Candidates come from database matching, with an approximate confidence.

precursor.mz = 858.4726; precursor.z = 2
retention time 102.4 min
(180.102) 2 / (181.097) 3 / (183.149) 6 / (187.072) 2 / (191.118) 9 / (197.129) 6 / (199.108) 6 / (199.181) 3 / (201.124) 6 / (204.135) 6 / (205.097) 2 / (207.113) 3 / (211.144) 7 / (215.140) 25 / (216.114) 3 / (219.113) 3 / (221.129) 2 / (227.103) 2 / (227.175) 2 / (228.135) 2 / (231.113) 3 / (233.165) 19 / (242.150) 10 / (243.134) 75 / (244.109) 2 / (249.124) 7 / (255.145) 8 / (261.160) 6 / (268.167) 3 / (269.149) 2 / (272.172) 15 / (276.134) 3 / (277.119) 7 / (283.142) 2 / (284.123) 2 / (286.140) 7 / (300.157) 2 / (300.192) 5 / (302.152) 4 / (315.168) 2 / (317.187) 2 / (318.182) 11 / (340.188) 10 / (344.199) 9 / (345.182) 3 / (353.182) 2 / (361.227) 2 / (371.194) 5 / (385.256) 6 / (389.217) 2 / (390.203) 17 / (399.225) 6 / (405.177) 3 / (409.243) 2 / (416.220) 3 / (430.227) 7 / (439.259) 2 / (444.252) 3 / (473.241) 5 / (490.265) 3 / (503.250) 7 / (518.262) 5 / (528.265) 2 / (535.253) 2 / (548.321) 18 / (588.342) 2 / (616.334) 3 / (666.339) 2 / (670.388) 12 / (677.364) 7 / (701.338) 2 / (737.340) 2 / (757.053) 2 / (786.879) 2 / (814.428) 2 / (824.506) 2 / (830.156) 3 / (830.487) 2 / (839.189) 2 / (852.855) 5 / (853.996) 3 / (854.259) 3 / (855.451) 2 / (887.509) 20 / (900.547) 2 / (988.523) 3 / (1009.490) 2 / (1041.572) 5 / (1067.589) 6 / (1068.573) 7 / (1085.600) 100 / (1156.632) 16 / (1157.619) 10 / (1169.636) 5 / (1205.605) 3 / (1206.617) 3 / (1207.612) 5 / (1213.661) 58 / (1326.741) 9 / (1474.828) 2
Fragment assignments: y9 1085.600, b2 243.134, y11 1213.661, a2 215.140, internal FI-CO 233.165, y4 548.321, b3 390.203, y10 1156.632, y2 272.172, internal FIG 318.182, internal PLE 340.188, internal IGA 242.150, y12 1326.741, y2-NH3 255.145, internal EF 277.119, y9-NH3 1068.573, internal PLEY 503.250, internal PL 211.144, internal EF-CO 249.124, y5 677.364, internal PL-CO 183.149, y9-H2O 1067.589, internal FI 261.160, y3 385.256, internal PT 199.108, y7 2+ 444.252, internal PLEYL 616.334, internal PT-H2O 181.097, internal FIGA 389.217, internal PTPL 409.243
Peptide call: LEFIGAPTPLEYLPR (prob. 99%)
Modifications: none; Monoisotopic mass: 1714.9294 Da; Precursor error: +0.7 ppm; Backbone bonds with an ion: 10 of 14; Observed mass: 1714.931 Da; Order not shown by the fragments: L1-E2, P7-T8, P9-L10, P14-R15

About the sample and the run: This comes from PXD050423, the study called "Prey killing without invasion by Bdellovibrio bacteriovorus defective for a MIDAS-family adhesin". Experimental condition: organism: Escherichia coli prey with Bdellovibrio bacteriovorus predator; strain: B. bacteriovorus HD100 Δbd0875 on E. coli S17-1; material: empty bdelloplasts enriched by Percoll gradient; genotype: predator deletion of bd0875 (MIDAS adhesin). The proteins were cleaved with trypsin. For these measurements the instrument was Q Exactive and fragmentation was done by HCD.